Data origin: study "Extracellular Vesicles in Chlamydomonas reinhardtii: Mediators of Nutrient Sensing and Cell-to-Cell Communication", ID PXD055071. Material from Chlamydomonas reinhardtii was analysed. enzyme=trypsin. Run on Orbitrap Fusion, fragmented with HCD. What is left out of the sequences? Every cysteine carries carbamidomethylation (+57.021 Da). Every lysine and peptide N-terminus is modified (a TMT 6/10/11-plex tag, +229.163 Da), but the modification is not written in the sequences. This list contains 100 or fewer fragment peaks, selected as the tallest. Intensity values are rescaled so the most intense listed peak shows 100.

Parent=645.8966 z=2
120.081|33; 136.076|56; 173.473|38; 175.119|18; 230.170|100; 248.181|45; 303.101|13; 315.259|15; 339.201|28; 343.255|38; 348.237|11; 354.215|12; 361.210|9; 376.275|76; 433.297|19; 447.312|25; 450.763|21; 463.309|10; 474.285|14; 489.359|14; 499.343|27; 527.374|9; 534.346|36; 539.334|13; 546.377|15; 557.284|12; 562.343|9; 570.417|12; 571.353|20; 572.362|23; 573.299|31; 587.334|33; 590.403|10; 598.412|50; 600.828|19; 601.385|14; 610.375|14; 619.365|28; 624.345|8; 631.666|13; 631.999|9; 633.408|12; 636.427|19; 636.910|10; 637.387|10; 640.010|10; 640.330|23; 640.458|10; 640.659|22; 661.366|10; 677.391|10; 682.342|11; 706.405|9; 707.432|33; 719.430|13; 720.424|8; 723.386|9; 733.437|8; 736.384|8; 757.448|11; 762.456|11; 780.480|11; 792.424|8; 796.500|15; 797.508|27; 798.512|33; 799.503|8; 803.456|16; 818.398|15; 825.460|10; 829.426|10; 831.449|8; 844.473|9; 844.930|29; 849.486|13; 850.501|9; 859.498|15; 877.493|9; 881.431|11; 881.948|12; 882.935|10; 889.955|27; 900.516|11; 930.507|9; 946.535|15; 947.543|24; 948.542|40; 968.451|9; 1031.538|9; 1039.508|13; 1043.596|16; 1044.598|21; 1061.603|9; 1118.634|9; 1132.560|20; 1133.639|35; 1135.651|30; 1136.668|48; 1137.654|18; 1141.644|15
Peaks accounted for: y1 +K at 376.275 | y2 +A at 447.312 | y3 +S at 534.346 | y5 +DI at 762.456 | y6 +W at 948.542 | b1 +L at 343.255 | b4 +WDI at 757.448 | b5 +S at 844.473 | a1 at 315.259 | p-NH3++ at 637.387 | whole tag at 230.170
What it could be:
#1 LWDISAK (confidence 0.90)
Modifications: only the fixed ones
Error: +2.9 ppm
Share of listed intensity explained: 19%
Cleavages seen: 5 of 6
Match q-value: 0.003
Protein match: Protochlorophyllide reductase, chloroplastic (PORA, Q39617)
Organism: Chlamydomonas reinhardtii
Precursor neutral mass: 1289.779 Da
Likely co-fragmented peptide: TAAVFSACYLGADK (3+), giving y3 at 562.343 | b4 at 572.362 | y4 at 619.365 | b5 at 719.430 | b7 at 877.493